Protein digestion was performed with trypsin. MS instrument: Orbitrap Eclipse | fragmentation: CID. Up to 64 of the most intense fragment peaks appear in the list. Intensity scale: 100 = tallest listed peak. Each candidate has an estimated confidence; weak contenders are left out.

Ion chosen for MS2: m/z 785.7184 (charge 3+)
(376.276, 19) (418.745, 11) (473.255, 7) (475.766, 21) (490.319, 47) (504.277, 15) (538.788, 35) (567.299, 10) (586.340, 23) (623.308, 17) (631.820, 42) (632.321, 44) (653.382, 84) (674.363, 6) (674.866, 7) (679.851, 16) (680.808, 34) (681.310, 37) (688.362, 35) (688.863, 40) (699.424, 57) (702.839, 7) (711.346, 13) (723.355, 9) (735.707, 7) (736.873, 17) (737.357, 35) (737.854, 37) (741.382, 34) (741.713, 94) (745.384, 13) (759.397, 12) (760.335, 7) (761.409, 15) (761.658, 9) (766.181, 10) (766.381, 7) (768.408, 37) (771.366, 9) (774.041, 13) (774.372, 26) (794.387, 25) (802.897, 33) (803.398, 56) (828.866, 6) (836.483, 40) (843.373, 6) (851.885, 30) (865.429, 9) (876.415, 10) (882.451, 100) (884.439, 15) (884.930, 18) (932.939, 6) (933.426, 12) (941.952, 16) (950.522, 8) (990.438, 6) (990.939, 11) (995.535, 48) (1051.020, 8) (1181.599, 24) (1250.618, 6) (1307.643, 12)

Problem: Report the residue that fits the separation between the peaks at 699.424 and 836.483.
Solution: The spacing of 137.059 matches histidine (H), whose residue mass is 137.059.

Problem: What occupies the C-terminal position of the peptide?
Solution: It is lysine (K).

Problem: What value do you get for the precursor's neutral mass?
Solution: Applying (m/z − 1.00728) × 3 yields 2354.133 Da.

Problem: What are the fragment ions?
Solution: 376.276 = y1+; 490.319 = y2+; 653.382 = y3+; 768.408 = y4+; 882.451 = y5+; 995.535 = y6+; 1181.599 = y8+; 760.335 = y11++; 828.866 = y12++; 941.952 = y14++; 473.255 = b2+; 586.340 = b3+; 699.424 = b4+; 836.483 = b5+; 418.745 = b5++; 950.522 = b6+; 475.766 = b6++; 504.277 = b7++; 680.808 = b10++; 737.357 = b11++; 851.885 = b13++; 990.438 = b15++; 865.429 = y5-NH3+; 1250.618 = y9-H3PO4+; 1307.643 = y10-H3PO4+; 711.346 = y11-H3PO4++; 932.939 = y14-H2O++; 538.788 = b8-H3PO4++; 567.299 = b9-H3PO4++; 631.820 = b10-H3PO4++; 688.362 = b11-H3PO4++; 745.384 = b12-H3PO4++; 802.897 = b13-H3PO4++; 843.373 = b13-NH3++; 632.321 = b10-H3PO4++ isotope; 681.310 = b10++ isotope; 688.863 = b11-H3PO4++ isotope; 737.854 = b11++ isotope; 803.398 = b13-H3PO4++ isotope; 990.939 = b15++ isotope

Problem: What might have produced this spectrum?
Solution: {"(+229.16)-ENILHNGS(+79.97)GEINDYNK(+229.16)": "99%"}

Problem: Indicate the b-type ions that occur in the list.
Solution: b2, b3, b4, b5, b6, b7, b10, b11, b13 and b15.

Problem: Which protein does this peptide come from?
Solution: Nucleic acid binding protein, putative (PF3D7_1107100, Q8IIT2), residues 93 to 108.